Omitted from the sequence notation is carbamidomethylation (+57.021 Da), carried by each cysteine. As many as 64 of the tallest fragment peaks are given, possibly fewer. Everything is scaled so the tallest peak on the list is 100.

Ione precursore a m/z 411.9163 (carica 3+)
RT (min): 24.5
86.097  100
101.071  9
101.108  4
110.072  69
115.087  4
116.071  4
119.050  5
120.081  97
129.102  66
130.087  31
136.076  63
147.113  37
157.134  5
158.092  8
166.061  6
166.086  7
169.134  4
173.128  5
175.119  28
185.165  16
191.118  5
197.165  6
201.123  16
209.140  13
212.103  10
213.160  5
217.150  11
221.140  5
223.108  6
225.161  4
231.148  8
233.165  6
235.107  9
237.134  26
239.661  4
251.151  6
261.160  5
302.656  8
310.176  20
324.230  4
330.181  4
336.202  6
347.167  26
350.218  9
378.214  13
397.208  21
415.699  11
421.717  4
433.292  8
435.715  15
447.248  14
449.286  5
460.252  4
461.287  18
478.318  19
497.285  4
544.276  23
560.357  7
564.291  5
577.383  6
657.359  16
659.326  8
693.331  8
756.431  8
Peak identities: 147.113 -> y1 +K, 310.176 -> y2 +Y, 397.208 -> y3 +S, 544.276 -> y4 +F, 657.359 -> y5 +I, 756.431 -> y6 +V, 447.248 -> y7++ +H, 478.318 -> b4, 239.661 -> b4++, 577.383 -> b5 +V, 129.102 -> y1-H2O, 130.087 -> y1-NH3, 225.161 -> b2-NH3, 324.230 -> b3-NH3, 461.287 -> b4-NH3, 231.148 -> b4-NH3++, 560.357 -> b5-NH3, 101.108 -> a1, 185.165 -> internal IV-CO, 209.140 -> internal VH-CO, 213.160 -> internal IV, 233.165 -> internal IF-CO, 235.107 -> internal FS, 237.134 -> internal VH, 261.160 -> internal IF, 336.202 -> internal VHV, 350.218 -> internal IVH, 449.286 -> internal IVHV, 497.285 -> internal HVIF, 86.097 -> immonium L/I, 110.072 -> immonium H, 120.081 -> immonium F, 136.076 -> immonium Y
Best hit: KIVHVIFSYK [near certain]
Bond coverage: 7 of 9

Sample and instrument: Derived from Echinococcus multilocularis. enzyme=trypsin. Frag. method: HCD.